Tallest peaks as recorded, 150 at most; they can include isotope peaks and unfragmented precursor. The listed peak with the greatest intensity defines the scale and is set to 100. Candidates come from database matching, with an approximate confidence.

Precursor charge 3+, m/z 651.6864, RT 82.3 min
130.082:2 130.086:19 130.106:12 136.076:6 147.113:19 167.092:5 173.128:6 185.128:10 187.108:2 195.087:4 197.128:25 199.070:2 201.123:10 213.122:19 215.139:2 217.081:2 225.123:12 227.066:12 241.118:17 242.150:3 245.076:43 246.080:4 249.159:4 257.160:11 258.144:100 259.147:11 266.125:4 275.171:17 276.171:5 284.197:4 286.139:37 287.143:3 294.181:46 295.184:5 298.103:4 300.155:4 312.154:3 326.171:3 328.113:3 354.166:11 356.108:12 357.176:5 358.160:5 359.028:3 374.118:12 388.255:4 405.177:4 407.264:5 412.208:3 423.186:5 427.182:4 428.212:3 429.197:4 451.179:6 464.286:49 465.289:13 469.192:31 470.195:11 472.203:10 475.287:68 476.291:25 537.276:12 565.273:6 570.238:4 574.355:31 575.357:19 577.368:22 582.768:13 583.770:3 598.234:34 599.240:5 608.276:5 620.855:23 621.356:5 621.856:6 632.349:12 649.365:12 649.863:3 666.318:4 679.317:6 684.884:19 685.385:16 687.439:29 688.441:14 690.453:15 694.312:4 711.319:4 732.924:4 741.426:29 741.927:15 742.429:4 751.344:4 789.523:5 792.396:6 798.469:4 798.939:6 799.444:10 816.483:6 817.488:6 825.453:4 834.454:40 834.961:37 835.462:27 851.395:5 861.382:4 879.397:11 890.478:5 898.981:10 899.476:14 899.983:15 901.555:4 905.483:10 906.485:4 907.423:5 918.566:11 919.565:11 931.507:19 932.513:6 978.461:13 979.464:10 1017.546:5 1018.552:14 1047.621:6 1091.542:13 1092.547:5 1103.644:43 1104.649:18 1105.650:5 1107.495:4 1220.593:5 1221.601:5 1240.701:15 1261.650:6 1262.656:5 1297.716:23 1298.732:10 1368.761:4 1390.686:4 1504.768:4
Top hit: [Carbamidomethyl]-VEADLAGHGQEVLIGLFK (prob. 0.65); else VE[Carbamidomethyl]ADLAGHGQEVLIGLFK (prob. 0.10)
Too few site-determining ions to place the modification firmly.
Peaks accounted for (best match): 130.086 = y1-NH3, 147.113 = y1, 167.092 = int. GH-CO, 185.128 = int. LA, 195.087 = int. GH, 242.150 = int. LAG, 258.144 = a2, 259.147 = a2 isotope, 266.125 = int. AGH, 276.171 = y2-H2O, 284.197 = int. LIG, 286.139 = b2, 287.143 = b2 isotope, 294.181 = y2, 295.184 = y2 isotope, 300.155 = int. ADL, 357.176 = b3, 407.264 = y3, 429.197 = int. EADL, 464.286 = y4, 465.289 = y4 isotope, 472.203 = b4, 577.368 = y5, 582.768 = b11++, 620.855 = y11++, 621.356 = y11++ isotope, 621.856 = y11++ 2nd isotope, 649.365 = y12++, 649.863 = y12++ isotope, 684.884 = y13++, 685.385 = y13++ isotope, 690.453 = y6, 741.426 = y14++, 741.927 = y14++ isotope, 742.429 = y14++ 2nd isotope, 789.523 = y7, 798.939 = y15++, 799.444 = y15++ isotope, 825.453 = y16-H2O++, 834.454 = y16++, 834.961 = y16++ isotope, 835.462 = y16++ 2nd isotope, 898.981 = y17++, 899.476 = y17++ isotope, 899.983 = y17++ 2nd isotope, 907.423 = b9, 918.566 = y8, 919.565 = y8 isotope, 1103.644 = y10, 1104.649 = y10 isotope, 1105.650 = y10 2nd isotope, 1240.701 = y11, 1297.716 = y12, 1368.761 = y13

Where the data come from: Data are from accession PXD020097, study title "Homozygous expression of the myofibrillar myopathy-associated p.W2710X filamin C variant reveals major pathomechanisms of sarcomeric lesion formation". Sample source (organism): Mus musculus. The study examines homozygous knock-in mice carrying the myofibrillar myopathy-associated filamin C p.W2711X truncation to uncover mechanisms of sarcomeric lesion formation. Type I and type II fibers were laser-microdissected from soleus muscle of homozygous and wild-type mice and compared by label-free spectral-counting proteomics. The peptides come from proteins digested with trypsin. Source instrument: Q Exactive.